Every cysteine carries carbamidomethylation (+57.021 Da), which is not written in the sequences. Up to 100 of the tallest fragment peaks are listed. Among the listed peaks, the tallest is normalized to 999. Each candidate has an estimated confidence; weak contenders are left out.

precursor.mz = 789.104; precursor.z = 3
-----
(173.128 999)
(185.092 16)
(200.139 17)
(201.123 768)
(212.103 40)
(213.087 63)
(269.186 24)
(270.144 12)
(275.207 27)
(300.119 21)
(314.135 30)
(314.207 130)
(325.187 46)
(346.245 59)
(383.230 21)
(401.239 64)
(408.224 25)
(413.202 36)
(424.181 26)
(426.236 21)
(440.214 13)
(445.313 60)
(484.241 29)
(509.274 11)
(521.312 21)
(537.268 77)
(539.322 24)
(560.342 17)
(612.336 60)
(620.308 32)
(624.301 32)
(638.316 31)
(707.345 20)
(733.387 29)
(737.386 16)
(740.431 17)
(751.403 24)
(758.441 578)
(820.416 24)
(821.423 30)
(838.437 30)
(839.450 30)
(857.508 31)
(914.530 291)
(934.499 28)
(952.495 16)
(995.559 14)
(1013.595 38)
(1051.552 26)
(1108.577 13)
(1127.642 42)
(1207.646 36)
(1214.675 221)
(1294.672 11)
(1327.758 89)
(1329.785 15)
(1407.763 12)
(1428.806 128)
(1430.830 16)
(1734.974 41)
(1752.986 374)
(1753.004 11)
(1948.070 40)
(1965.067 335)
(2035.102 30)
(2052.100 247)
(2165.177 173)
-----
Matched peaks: 173.128 = a2, 185.092 = int SP, 200.139 = int AK, 201.123 = b2, 212.103 = int PN, 213.087 = int PD, 275.207 = y2, 300.119 = int SPD, 314.135 = int PTD, 314.207 = b3, 325.187 = int PNL, 346.245 = y3, 383.230 = b4-H2O, 401.239 = b4, 413.202 = int ISPD, 424.181 = int PDPN, 426.236 = int PNLT, 440.214 = int DPNL, 445.313 = y4, 484.241 = int PTDVA, 537.268 = int PDPNL, 539.322 = int PNLTI, 560.342 = y5, 612.336 = int PTDVAK, 638.316 = int PDPNLT, 740.431 = y7-H2O, 758.441 = y7, 857.508 = y8, 914.530 = y9, 1013.595 = y10, 1127.642 = y11, 1214.675 = y12, 1327.758 = y13, 1428.806 = y14, 1734.974 = y17-H2O, 1752.986 = y17, 1965.067 = y19, 2052.100 = y20, 2165.177 = y21
Peptide: TVISPDPNLTISNVGVPTDVAKK
Assignment confidence: almost certain
PTMs: none
Elemental formula: C104H177N27O35
Calculated mass: 2364.2900 Da
Explained intensity: 89%
Cleavages seen: 16 of 22
Source protein: Multifunctional fusion protein (rpoA, A0A060HJ87)
Organism: Nitrososphaera viennensis

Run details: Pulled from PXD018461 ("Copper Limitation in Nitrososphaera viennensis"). The sample comes from Nitrososphaera viennensis EN76. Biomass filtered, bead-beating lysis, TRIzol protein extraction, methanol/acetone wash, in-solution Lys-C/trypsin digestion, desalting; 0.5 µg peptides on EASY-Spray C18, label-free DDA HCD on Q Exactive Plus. Recorded for this sample: strain: EN76; material: cells; treatment: copper limitation (TETA chelator); time: 13 days; extract: TRIzol protein extract. Digestion of the proteins employed trypsin. The mass spectrometer used for acquisition was Q Exactive Plus. Note that fragments of known charge are reported as if singly charged.